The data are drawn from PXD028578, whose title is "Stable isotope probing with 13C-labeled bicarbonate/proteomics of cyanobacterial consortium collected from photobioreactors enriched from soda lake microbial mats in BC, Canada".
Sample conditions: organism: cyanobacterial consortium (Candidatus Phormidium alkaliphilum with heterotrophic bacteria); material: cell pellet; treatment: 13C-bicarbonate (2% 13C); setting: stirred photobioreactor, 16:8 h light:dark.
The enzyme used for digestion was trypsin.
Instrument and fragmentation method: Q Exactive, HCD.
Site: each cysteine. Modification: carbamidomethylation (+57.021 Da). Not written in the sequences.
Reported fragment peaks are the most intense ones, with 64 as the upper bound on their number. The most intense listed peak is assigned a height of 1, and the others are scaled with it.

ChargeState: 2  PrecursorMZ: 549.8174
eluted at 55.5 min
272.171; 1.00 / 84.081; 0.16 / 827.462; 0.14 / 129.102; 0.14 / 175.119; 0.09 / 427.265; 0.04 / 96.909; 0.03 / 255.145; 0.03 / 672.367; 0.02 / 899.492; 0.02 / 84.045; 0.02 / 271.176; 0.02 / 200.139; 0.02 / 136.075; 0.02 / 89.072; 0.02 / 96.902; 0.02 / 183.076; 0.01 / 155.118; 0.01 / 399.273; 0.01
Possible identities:
* KAAGVTALDPR | 99%
Modified residues: none; Calculated monoisotopic mass: 1097.6193 Da; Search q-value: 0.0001; Order not fixed by the main ion series: K1-A2, G4-V5, T6-D9
Assigned peaks: y1+ (175.119), y2+ (272.171), y6+ (672.367), y9+ (899.492), b2+ (200.139), b3+ (271.176), b5+ (427.265), b9+ (827.462), y2-NH3+ (255.145), a5+ (399.273), immonium K-NH3 (84.081)